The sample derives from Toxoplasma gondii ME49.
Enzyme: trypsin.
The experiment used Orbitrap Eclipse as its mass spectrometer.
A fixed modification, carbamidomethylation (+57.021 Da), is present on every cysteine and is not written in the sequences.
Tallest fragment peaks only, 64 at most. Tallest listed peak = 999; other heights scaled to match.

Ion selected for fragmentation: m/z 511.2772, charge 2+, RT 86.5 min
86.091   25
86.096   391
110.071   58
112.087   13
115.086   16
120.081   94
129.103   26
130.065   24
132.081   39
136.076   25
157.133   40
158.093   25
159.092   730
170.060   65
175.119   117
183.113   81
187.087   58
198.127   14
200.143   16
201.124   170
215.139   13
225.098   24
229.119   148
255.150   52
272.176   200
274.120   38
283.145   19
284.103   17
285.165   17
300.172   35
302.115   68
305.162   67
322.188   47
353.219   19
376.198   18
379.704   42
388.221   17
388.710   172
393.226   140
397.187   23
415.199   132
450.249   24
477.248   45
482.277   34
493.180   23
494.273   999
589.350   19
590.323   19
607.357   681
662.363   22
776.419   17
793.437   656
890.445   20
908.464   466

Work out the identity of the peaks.
immonium L/I at 86.096, immonium R-17 at 112.087, immonium F at 120.081, y1-17 at 158.093, immonium W at 159.092, y1 at 175.119, a2 at 201.124, int IT at 215.139, b2 at 229.119, int WI-28 at 272.176, int DW-28 at 274.120, int WI at 300.172, int DW at 302.115, y2-17 at 305.162, y2 at 322.188, y3-17 at 376.198, y6-18(2+) at 388.221, y6-17(2+) at 388.710, y3 at 393.226, b3-18 at 397.187, b3 at 415.199, y4-17 at 477.248, y4 at 494.273, y5-18 at 589.350, y5 at 607.357, y6 at 793.437, y7-18 at 890.445, y7 at 908.464

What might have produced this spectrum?
LDWITAFR [almost certain, 99%]